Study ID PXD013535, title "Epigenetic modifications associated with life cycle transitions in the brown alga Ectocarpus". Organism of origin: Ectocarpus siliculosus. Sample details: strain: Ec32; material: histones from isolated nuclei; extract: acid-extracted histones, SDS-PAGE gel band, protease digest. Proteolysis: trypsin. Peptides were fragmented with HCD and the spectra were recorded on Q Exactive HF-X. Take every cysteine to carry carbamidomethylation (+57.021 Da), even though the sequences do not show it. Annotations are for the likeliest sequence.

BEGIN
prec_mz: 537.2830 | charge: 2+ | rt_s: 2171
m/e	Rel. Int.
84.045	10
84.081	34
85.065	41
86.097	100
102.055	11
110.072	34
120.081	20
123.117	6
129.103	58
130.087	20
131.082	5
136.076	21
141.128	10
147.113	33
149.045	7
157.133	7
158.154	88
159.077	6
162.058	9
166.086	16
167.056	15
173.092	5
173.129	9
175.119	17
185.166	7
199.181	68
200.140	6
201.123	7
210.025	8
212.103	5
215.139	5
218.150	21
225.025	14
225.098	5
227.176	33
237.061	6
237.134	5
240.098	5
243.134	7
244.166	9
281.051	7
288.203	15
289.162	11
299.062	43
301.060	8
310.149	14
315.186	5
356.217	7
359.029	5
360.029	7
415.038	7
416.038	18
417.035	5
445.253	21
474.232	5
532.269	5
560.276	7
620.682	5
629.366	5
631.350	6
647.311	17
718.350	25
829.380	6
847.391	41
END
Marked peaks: 175.119 -> y_1 +R; 289.162 -> y_3 +GG; 445.253 -> y_5 +GV; 560.276 -> y_6 +D; 647.311 -> y_7 +S; 718.350 -> y_8 +A; 847.391 -> y_9 +E; 227.176 -> b_2 +LL; 356.217 -> b_3 +E; 829.380 -> y_9-H2O; 199.181 -> a_2; 84.045 -> immonium E-H2O; 86.097 -> immonium L/I; 102.055 -> immonium E
Likeliest peptide: LLEASDGVGGR 99%
PTMs: none
Formula: C44H76N14O17
Share of listed intensity explained: 35%
Bonds covered: 7 of 10
Organism: Ectocarpus siliculosus
Precursor neutral mass: 1072.551 Da